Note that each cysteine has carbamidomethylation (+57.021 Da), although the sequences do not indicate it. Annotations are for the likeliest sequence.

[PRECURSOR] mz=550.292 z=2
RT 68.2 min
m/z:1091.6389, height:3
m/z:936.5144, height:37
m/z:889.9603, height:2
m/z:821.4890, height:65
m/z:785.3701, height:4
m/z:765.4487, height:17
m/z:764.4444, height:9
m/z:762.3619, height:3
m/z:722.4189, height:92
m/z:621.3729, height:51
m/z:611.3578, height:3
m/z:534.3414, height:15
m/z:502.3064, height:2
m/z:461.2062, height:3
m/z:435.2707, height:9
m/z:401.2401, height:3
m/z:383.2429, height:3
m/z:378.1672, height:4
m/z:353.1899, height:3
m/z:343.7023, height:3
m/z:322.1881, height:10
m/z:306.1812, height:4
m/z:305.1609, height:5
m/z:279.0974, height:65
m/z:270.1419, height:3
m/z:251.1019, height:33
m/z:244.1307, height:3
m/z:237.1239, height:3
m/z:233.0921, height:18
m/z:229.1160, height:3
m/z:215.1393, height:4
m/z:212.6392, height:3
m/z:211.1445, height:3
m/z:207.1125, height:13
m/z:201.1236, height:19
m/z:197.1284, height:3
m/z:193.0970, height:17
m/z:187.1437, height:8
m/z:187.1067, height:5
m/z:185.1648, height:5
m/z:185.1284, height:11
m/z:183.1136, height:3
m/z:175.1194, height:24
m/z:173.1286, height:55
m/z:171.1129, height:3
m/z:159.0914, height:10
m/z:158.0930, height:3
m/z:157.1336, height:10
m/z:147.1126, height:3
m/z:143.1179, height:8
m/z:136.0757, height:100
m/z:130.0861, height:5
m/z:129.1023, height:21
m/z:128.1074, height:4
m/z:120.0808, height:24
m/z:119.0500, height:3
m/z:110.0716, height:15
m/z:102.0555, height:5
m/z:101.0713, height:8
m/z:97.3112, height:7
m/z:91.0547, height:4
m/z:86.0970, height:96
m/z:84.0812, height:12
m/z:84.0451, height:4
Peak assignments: {"y1": 175.1194, "y2": 322.1881, "y3": 435.2707, "y4": 534.3414, "y5": 621.3729, "y6": 722.4189, "y7": 821.4890, "y8": 936.5144, "b2": 279.0974, "b3": 378.1672, "y1-NH3": 158.0930, "y2-NH3": 305.1609, "b4-H2O": 461.2062, "a2": 251.1019, "internal-VT-CO": 173.1286, "internal-VT-H2O": 183.1136, "internal-SV": 187.1067, "internal-VT": 201.1236, "internal-TSVL": 401.2401, "immonium L/I": 86.0970, "immonium F": 120.0808, "immonium Y": 136.0757}
Best hit: YN[Deamidated]VTSVLFR (confidence 99%)
Modified residues: deamidation on N2 | Elemental formula: C51H78N12O15 | Monoisotopic mass: 1098.5710 Da | Matched intensity: 72% | Backbone bonds with an ion: 8 of 8 | Protein match: Neutrophil gelatinase-associated lipocalin (LCN2, P80188) | Location: 84-92 | Organism: Homo sapiens | Observed mass: 1098.569 Da

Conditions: Species of origin: Homo sapiens. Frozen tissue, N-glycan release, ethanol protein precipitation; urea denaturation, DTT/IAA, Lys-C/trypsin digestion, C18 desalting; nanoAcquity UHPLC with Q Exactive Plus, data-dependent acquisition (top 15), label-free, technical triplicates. Experimental condition: material: lung tissue; clinical group: lung adenocarcinoma tumor; method: nanoLC-MS/MS, Q Exactive Plus, data-dependent, label-free. Peptide fragmentation: HCD.